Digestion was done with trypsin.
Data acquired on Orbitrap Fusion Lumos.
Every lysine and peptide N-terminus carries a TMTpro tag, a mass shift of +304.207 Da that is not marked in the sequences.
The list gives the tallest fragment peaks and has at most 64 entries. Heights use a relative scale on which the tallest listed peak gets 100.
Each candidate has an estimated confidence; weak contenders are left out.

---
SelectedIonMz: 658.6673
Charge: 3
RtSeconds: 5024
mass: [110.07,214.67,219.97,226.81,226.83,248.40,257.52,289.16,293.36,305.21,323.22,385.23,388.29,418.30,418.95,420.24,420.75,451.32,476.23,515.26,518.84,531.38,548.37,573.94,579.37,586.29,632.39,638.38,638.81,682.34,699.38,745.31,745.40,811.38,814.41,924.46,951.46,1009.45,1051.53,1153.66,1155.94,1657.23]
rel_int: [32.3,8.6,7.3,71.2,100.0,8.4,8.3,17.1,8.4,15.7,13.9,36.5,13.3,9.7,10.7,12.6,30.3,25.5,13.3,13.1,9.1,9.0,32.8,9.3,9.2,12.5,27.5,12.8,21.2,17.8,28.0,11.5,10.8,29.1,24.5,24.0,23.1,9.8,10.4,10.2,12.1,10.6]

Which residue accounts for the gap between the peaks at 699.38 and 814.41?
Gap of 115.03 observed, consistent with residue mass 115.03 for aspartate (D).

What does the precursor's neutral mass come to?
From (m/z − 1.00728) × 3 we get 1972.980 Da.

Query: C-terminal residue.
Arginine, R.

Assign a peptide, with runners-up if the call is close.
* N(deam)FDEIVHDLAPENR (0.99)

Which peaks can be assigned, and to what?
  110.07 imm. H
  289.16 y2
  305.21 whole tag
  420.24 b1
  476.23 y8(2+)
  515.26 y4
  586.29 y5
  682.34 b3
  699.38 y6
  811.38 b4
  814.41 y7
  924.46 b5
  951.46 y8

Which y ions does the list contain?
y2, y4, y5, y6, y7 and y8.

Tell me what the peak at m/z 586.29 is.
Assignment for m/z 586.29: y5, i.e. the last 5 residues (APENR), charge 1+.

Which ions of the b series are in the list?
b1, b3, b4 and b5.